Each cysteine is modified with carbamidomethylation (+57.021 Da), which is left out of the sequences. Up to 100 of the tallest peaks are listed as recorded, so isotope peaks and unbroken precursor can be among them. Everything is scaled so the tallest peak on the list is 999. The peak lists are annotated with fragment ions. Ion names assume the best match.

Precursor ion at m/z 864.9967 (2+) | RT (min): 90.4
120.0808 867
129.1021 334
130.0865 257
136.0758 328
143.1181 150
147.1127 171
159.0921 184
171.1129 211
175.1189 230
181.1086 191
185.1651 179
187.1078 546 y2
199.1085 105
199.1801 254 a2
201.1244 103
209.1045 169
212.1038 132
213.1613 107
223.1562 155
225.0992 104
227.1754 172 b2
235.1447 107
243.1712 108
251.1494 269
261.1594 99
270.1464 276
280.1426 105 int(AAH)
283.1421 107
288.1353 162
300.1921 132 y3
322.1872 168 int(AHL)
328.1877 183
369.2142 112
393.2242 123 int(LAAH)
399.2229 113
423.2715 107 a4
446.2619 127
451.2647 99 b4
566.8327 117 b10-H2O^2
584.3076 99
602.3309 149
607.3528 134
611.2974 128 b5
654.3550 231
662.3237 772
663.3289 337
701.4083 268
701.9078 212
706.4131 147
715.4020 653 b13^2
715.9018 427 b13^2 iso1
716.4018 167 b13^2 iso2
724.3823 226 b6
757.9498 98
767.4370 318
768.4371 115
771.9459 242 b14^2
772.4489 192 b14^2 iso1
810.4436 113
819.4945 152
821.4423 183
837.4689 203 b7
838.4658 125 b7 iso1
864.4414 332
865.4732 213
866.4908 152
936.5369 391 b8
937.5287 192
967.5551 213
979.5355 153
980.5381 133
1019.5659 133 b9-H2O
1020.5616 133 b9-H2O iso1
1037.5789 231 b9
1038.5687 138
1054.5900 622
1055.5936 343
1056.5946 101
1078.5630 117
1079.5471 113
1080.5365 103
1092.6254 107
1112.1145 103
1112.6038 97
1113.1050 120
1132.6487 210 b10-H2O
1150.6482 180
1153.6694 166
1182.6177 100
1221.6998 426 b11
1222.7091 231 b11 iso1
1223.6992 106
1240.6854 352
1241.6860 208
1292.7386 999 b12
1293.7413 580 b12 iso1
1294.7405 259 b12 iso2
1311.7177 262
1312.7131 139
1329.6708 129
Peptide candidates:
- LLSHCLLVTLAAHLPA | 99%
Formula: C79H133N21O20S; Explained intensity: 36%; Cleavages seen: 11 of 15; Order not shown by the fragments: S3-H4, L10-A11, P15-A16

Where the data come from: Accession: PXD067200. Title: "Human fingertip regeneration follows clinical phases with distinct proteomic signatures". The sample originates from Homo sapiens. Sample details: material: wound fluid; clinical group: fingertip amputation wound; treatment: silicone finger cap. Proteolysis was carried out with trypsin. Run on Q Exactive HF.